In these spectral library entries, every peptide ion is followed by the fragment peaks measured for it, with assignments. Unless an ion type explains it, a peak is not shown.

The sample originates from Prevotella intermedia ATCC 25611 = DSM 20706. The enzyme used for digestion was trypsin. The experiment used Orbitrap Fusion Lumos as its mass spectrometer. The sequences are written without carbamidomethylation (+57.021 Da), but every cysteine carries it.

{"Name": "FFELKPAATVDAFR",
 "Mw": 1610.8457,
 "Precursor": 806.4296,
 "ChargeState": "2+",
 "masses": [120.080, 175.119, 215.139, 240.134, 242.186, 243.134, 267.149, 277.118, 295.144, 341.182, 390.203, 393.224, 396.192, 424.187, 474.251, 508.252, 509.275, 537.270, 538.298, 555.277, 708.368, 779.405, 850.442, 929.484, 930.473, 947.495, 1075.590, 1188.673, 1317.716],
 "heights": [8, 4, 2, 1, 8, 1, 24, 6, 29, 1, 3, 14, 2, 30, 2, 1, 1, 3, 3, 2, 2, 3, 4, 2, 3, 100, 11, 4, 3],
 "annotation": ["imm(F)", "y1+", "int(EL-CO)", "int(PAA)", "int(LK)", "int(EL)", "a2+", "int(FE)", "b2+", "int(PAAT)", "y7++", "y3+", "a3+", "b3+", "y9++", "y4+", "a4+", "b4+", "y10++", "int(PAATVD)", "y6+", "y7+", "y8+", "y9-H2O+", "y9-NH3+", "y9+", "y10+", "y11+", "y12+"]}
Posterior probability: 0.99

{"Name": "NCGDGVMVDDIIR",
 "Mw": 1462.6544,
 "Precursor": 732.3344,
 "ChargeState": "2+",
 "masses": [133.043, 158.092, 175.119, 218.059, 247.086, 258.054, 271.177, 275.081, 288.203, 315.076, 332.102, 333.086, 390.108, 401.287, 430.102, 447.129, 487.124, 504.151, 516.314, 575.224, 586.193, 603.219, 631.341, 730.409, 861.448, 960.516, 1017.538, 1132.564, 1171.575, 1189.586],
 "heights": [5, 4, 15, 2, 10, 7, 2, 32, 5, 4, 5, 9, 4, 16, 2, 6, 5, 4, 23, 5, 3, 3, 27, 32, 100, 13, 44, 17, 4, 61],
 "annotation": ["imm(C(cam))", "y1-NH3+", "y1+", "int(CG)", "a2+", "b2-NH3+", "y2-NH3+", "b2+", "y2+", "b3-NH3+", "b3+", "int(CGD)", "int(CGDG)", "y3+", "b4-NH3+", "b4+", "b5-NH3+", "b5+", "y4+", "a6+", "b6-NH3+", "b6+", "y5+", "y6+", "y7+", "y8+", "y9+", "y10+", "y11-H2O+", "y11+"]}
Posterior probability: 0.99

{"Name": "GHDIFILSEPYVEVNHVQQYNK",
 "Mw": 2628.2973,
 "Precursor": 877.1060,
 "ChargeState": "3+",
 "masses": [110.071, 120.080, 129.102, 136.075, 147.113, 167.092, 195.087, 201.123, 229.118, 233.128, 253.093, 261.123, 261.158, 292.104, 310.115, 351.177, 360.192, 374.244, 376.187, 395.204, 423.199, 424.219, 489.234, 489.271, 542.273, 552.276, 570.267, 655.356, 663.312, 680.337, 683.351, 779.404, 796.434, 800.893, 809.404, 916.463, 973.984, 974.484, 994.498, 1012.507, 1030.508, 1129.573, 1241.598, 1258.616, 1357.674, 1520.747, 1600.777, 1617.799, 1833.872],
 "heights": [10, 7, 14, 10, 7, 18, 61, 7, 10, 17, 7, 17, 30, 18, 100, 5, 8, 6, 16, 15, 38, 10, 11, 7, 9, 6, 38, 6, 8, 15, 37, 12, 15, 5, 21, 14, 4, 7, 10, 12, 21, 12, 5, 18, 12, 5, 7, 27, 5],
 "annotation": ["imm(H)", "imm(F)", "y1-H2O+", "imm(Y)", "y1+", "a2+", "b2+", "int(LS)", "int(DI)", "int(PY-CO)", "int(HD)", "int(PY)", "y2+", "b3-H2O+", "b3+", "int(VNH)", "int(PYV)", "int(IFI)", "int(DIF)", "a4+", "b4+", "y3+", "int(EPYV)", "int(DIFI)", "a5+", "y4+", "b5+", "a6+", "y5-NH3+", "y5+", "b6+", "y6+", "b7+", "y13-NH3++", "y13++", "y7+", "y16++", "y16++ 13C", "b9-H2O+", "b9+", "y8+", "y9+", "y10-NH3+", "y10+", "y11+", "y12+", "y13-NH3+", "y13+", "y15+"]}
Posterior probability: 0.99

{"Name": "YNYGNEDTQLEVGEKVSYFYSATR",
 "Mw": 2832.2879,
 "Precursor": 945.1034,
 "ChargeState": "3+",
 "masses": [120.080, 136.075, 175.118, 216.098, 221.092, 230.113, 242.150, 243.133, 244.092, 250.118, 261.087, 276.166, 278.113, 286.139, 327.129, 335.134, 345.140, 347.203, 414.234, 424.150, 434.235, 441.175, 597.298, 744.367, 753.882, 754.383, 818.403, 874.945, 907.430, 930.466, 989.498, 994.461, 1047.010, 1093.528, 1102.536, 1111.534, 1160.039, 1168.558, 1188.558, 1197.060, 1197.567, 1221.625, 1278.593, 1350.666, 1390.671, 1407.687, 1506.754, 1617.801, 1635.796, 1748.881],
 "heights": [5, 100, 11, 3, 3, 7, 3, 3, 4, 19, 17, 4, 49, 3, 6, 7, 5, 3, 3, 3, 10, 3, 12, 18, 4, 4, 5, 6, 14, 4, 10, 52, 7, 30, 3, 4, 3, 5, 6, 9, 20, 18, 7, 8, 4, 52, 23, 3, 25, 9],
 "annotation": ["imm(F)", "imm(Y)", "y1+", "int(NE-CO)", "int(YG)", "int(TQ)", "int(QL)", "int(LE)", "int(NE)", "a2+", "b2-NH3+", "y2+", "b2+", "int(EVG)", "int(DTQ-H2O)", "int(NYG)", "int(DTQ)", "y3+", "int(VGEK)", "b3-NH3+", "y4+", "b3+", "y5+", "y6+", "y13++", "y13++ 13C", "y14++", "y15++", "y7+", "y16-NH3++", "y17++", "y8+", "y18++", "y9+", "y19-H2O++", "y19++", "y20-NH3++", "y20++", "y21-NH3++", "y21++", "y21++ 13C", "y10+", "y22++", "y11+", "y12-NH3+", "y12+", "y13+", "y14-H2O+", "y14+", "y15+"]}
Posterior probability: 0.99

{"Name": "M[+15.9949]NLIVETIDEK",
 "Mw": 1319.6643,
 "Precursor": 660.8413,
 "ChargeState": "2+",
 "masses": [129.102, 147.112, 198.087, 227.175, 229.118, 245.059, 258.145, 262.086, 276.155, 311.172, 312.155, 330.166, 347.175, 357.159, 358.143, 375.170, 391.182, 459.208, 460.259, 488.254, 504.266, 605.315, 651.841, 716.348, 734.357, 833.425, 946.509, 1059.593, 1173.630],
 "heights": [19, 10, 13, 4, 7, 14, 18, 89, 24, 21, 5, 14, 9, 7, 13, 100, 33, 6, 7, 10, 15, 26, 37, 7, 35, 88, 70, 19, 6],
 "annotation": ["y1-H2O+", "y1+", "b2-CH4SO+", "int(LI)", "int(VE)", "b2-NH3+", "y2-H2O+", "b2+", "y2+", "b3-CH4SO+", "int(VET-H2O)", "int(VET)", "a3+", "b3-H2O+", "b3-NH3+", "b3+", "y3+", "int(ETID)", "a4+", "b4+", "y4+", "y5+", "prec-H2O++", "y6-H2O+", "y6+", "y7+", "y8+", "y9+", "y10+"]}
Posterior probability: 0.99